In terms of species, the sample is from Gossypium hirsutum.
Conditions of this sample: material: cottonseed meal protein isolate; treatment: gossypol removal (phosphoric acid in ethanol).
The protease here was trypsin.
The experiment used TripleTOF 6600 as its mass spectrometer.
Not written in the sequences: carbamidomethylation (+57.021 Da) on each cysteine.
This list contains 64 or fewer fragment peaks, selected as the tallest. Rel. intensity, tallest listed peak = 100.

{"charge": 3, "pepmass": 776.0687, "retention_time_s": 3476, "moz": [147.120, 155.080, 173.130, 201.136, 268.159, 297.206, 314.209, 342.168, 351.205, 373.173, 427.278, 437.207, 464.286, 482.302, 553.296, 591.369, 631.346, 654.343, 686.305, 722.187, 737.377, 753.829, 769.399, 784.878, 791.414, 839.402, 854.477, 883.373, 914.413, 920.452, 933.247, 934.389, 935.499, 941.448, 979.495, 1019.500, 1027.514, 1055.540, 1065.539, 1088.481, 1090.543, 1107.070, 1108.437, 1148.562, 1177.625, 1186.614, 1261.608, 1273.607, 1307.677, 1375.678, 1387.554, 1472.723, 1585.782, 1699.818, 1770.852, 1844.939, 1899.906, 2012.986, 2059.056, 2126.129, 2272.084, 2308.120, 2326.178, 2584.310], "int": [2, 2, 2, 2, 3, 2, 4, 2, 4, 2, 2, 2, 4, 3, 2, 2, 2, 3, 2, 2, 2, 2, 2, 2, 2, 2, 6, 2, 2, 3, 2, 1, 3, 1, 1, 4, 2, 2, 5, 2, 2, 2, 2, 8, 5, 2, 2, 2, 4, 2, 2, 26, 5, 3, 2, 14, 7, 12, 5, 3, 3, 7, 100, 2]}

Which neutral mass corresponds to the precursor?
First m/z − 1.00728, then × 3: 2325.184 Da.

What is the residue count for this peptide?
22 residues in total.

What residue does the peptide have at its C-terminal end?
K, that is, lysine.

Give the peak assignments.
y7 at 791.41, y8 at 920.45, y9 at 1019.50, y10 at 1148.56, y12 at 1375.68, y13 at 1472.72, y17 at 1844.94, y18(2+) at 979.50, y19 at 2059.06, b2 at 155.08, b5 at 482.30, b7 at 654.34, b9 at 854.48, b11 at 1065.54, b13 at 1307.68, b21(2+) at 1090.54, y16-NH3 at 1770.85, b4-H2O at 351.21, b5-H2O at 464.29, b8-H2O at 737.38, prec at 2326.18, int GDTV at 373.17, int PNLEV at 553.30

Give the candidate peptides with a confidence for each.
PGLTIGDTVPNLEVETTHGTFK
Confidence: confident, 98%

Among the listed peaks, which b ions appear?
b2, b5, b7, b9, b11, b13 and b21.

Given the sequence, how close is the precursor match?
We calculate m/z 776.0690, so the error is -0.4 ppm.

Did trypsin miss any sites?
Zero.

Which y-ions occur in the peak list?
y7, y8, y9, y10, y12, y13, y17, y18 and y19.